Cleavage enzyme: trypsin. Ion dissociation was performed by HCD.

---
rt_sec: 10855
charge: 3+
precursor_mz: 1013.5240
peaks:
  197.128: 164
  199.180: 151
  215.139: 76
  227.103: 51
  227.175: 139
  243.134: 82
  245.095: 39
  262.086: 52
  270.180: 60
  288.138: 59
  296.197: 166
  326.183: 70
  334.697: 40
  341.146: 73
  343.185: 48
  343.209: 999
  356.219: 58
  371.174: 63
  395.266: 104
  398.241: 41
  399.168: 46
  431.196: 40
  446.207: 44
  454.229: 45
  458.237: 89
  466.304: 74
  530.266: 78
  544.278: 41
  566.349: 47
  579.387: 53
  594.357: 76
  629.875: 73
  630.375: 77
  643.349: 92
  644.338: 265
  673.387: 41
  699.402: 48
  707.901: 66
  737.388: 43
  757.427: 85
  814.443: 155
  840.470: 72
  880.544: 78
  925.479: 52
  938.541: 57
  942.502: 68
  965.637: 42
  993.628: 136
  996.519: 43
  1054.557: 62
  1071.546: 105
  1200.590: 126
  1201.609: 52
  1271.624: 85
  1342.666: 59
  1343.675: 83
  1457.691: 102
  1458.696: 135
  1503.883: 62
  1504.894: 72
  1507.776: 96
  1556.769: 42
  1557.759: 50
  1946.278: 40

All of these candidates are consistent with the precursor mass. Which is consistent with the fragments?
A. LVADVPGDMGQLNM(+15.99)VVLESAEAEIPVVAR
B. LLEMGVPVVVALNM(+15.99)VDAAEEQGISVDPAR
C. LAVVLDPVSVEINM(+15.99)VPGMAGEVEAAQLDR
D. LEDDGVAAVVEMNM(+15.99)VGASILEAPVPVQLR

Which one? B, LLEMGVPVVVALNM(+15.99)VDAAEEQGISVDPAR.

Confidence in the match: 99%
Identified fragments: 343.209 = y_3 | 644.338 = y_6 | 296.197 = internal VPV | 197.128 = internal VP | 814.443 = y_8 | 199.180 = a_2 | 227.175 = b_2 | 1458.696 = y_14 13C | 1200.590 = y_11 | 1071.546 = y_10 | 395.266 = internal VPVV | 1457.691 = y_14 | 643.349 = b_6 | 458.237 = y_4 | 1271.624 = y_12 | 757.427 = y_7 | 1343.675 = y_13 13C | 243.134 = internal LE | 215.139 = internal LE-CO | 466.304 = internal PVVVA | 326.183 = y_3-NH3 | 942.502 = y_9 | 270.180 = internal VVA | 1342.666 = y_13 | 288.138 = internal MGV | 356.219 = b_3 | 938.541 = b_9 | 579.387 = internal PVVVAL | 925.479 = y_9-NH3 | 262.086 = internal NM(+15.99) | 446.207 = internal ALNM(+15.99) | 1556.769 = y_15 | 544.278 = b_5 | 398.241 = internal VALN | 431.196 = internal LEMG